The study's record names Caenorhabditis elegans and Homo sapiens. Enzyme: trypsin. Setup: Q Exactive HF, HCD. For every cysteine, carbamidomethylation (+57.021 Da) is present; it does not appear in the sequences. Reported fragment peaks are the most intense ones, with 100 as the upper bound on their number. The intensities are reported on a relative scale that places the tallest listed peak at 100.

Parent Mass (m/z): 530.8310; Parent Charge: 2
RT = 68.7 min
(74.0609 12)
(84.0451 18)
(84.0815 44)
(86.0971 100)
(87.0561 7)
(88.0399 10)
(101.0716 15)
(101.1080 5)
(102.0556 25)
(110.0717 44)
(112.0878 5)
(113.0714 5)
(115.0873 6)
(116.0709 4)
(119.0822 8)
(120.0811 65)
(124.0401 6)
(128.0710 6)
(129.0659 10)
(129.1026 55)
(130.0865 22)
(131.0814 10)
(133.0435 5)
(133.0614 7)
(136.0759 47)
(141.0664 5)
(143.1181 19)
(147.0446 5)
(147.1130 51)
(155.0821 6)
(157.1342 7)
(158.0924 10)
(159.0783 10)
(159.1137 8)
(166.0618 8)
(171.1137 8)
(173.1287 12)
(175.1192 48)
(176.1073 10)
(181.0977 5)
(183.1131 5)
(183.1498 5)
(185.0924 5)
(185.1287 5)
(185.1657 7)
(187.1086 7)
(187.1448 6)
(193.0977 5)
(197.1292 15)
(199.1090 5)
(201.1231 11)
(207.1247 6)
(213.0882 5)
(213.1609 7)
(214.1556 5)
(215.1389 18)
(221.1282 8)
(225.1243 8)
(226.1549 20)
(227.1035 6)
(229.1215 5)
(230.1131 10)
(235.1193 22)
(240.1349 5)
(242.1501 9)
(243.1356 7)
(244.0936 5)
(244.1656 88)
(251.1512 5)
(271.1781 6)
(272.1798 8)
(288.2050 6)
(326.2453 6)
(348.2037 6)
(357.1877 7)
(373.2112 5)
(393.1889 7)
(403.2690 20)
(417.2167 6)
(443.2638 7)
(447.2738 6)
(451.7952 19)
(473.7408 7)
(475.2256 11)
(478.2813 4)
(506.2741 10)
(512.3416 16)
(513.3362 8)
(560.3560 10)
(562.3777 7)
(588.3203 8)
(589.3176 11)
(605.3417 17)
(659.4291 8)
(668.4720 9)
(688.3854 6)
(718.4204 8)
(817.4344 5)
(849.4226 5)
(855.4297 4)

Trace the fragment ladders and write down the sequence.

With m/z 530.8310 and charge 2+, the precursor has a neutral mass of 1059.647 Da.

y series, C-terminal end first, starting from the mass of water plus a proton (19.018):
y1 147.1130: +128.0952 = K
y2 244.1656: +97.0526 = P
y? 668.4720: +424.3064 = residues left unassigned
From the last y ion up to MH+: 392.18 = residues left unassigned

Start at 1.007 (a proton) and follow the b series from the N-terminus:
b2 159.0783: +158.0710 = maybe A + S, or G + T; order not shown
b4 393.1889: +234.1106 = maybe A + Y, or F + S, or H + P; order not shown
b5 506.2741: +113.0852 = L/I
b6 605.3417: +99.0676 = V
b7 718.4204: +113.0787 = L/I
Mass difference, last b ion to MH+ minus H2O: 324.22 = residues left unassigned

Given the precursor mass, the b ion at 718.4204 and the y ion at 244.1656 break bonds that are 99.08 apart: V

Reading, N- to C-terminus: {158.0710}{234.1106}LVLVPK (unresolved stretches are given as masses). L = Leu or Ile.

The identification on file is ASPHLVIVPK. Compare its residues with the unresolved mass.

AS accounts for the 158.0710 gap (calc. 158.069).
PH accounts for the 234.1106 gap (calc. 234.112).
Total: 1059.644 Da calculated, 1059.647 Da from the precursor.

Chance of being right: 99%
Marked peaks:
84.08	K-NH3 immonium
86.10	L/I immonium
101.11	K immonium
110.07	H immonium
129.10	y1-H2O
130.09	y1-NH3
131.08	a2
141.07	b2-H2O
147.11	y1
159.08	b2
226.15	y2-H2O
244.17	y2
326.25	LVI internal
348.20	PHL internal
393.19	b4
403.27	y7++
447.27	PHLV internal
451.80	y8++
478.28	a5
506.27	b5
560.36	PHLVI internal
605.34	b6
659.43	PHLVIV internal
668.47	y6
718.42	b7